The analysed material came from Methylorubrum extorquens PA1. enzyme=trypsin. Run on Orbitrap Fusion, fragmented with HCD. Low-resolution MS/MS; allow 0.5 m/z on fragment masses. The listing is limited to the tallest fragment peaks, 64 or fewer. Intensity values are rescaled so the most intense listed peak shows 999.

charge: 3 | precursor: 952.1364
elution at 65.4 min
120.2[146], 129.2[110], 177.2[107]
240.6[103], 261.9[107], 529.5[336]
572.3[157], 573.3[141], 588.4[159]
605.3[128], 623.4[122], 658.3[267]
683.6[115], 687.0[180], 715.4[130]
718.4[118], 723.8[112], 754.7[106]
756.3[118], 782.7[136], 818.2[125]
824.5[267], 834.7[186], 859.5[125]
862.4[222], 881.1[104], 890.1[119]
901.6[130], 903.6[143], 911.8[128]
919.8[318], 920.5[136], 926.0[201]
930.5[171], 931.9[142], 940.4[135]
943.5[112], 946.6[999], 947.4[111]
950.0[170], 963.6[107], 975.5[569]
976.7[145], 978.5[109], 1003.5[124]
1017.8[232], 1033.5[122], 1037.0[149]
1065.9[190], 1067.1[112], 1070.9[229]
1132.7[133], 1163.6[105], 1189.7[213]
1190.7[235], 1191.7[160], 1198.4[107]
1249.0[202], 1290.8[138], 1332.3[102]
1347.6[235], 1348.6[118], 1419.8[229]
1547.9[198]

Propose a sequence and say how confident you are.
RSGLDEGFIKGFEAGTGDSASGQVEALR
Confidence: high

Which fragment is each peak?
imm. F 120.2
a1 129.2
b5 529.5
b6 658.3
y6 or b7 715.4
b14²⁺ 754.7
b16-H2O²⁺ 824.5
y8 859.5
b8 862.4
b18²⁺ 919.8
y9 930.5
y19²⁺ 940.4
b9 975.5
y10 1017.8
y21²⁺ or b22²⁺ 1070.9
y11 1132.7
y23²⁺ 1163.6
y12 1189.7
b25²⁺ 1249.0
y13 1290.8
y14 1347.6
y14 M+1 1348.6
y16 1547.9

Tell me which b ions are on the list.
b5, b6, b8, b9, b14, b18 and b25.

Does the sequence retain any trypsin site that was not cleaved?
n = 2; after R1 and K10.

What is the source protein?
Uncharacterized protein (TK0001_5214, A0A1P8QJT1), residues 23 to 50 (other genes whose proteins hold it: 1).

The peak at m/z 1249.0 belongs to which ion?
At m/z 1249.0 the ion is b25²⁺, which denotes the first 25 residues (RSGLDEGFIKGFEAGTGDSASGQVE), charge 2+.